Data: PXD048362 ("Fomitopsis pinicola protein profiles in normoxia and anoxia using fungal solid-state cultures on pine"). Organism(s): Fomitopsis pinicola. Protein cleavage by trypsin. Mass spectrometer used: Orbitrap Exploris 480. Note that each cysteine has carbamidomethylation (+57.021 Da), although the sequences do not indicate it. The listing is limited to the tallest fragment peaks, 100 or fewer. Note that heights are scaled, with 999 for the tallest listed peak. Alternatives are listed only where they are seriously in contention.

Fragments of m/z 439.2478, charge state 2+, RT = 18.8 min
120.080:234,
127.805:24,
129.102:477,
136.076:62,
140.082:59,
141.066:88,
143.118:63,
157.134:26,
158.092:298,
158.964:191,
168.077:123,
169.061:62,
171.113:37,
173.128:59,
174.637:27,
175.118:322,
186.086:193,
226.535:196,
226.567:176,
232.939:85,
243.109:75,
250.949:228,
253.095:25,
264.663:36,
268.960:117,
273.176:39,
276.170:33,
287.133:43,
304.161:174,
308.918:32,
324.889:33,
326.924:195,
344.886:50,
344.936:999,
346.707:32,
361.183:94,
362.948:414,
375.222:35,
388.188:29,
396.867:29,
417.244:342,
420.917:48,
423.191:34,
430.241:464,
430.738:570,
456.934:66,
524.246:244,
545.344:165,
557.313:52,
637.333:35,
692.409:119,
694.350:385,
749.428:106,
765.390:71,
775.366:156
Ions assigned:
| m/z | ion |
|---|---|
| 175.118 | y1 |
| 304.161 | y2 |
| 417.244 | y3 |
| 545.344 | y4 |
| 273.176 | y4^2 |
| 692.409 | y5 |
| 346.707 | y5^2 |
| 749.428 | y6 |
| 375.222 | y6^2 |
| 186.086 | b2 |
| 287.133 | y2-NH3 |
| 264.663 | y4-NH3^2 |
| 168.077 | b2-H2O |
| 169.061 | b2-NH3 |
| 557.313 | b5-NH3 |
| 158.092 | a2 |
| 430.241 | parent-H2O^2 |
| 430.738 | parent-NH3^2 |
| 276.170 | int(FK) |
| 120.080 | immonium F |
Best candidate: QGFKIER (confidence 99%)
Modifications: none | Formula: C39H64N12O11 | Calculated mass: 876.4818 Da | Mass error: -0.8 ppm | Cleavages seen: 6 of 6 | Residues the ladder does not order: none
Another precursor seems to contribute: NAGLYGER, 2+, precursor 440.22. Ions: b3 243.109, y3 361.183, y4 524.246, y5 637.333, y6 694.350, y7 765.390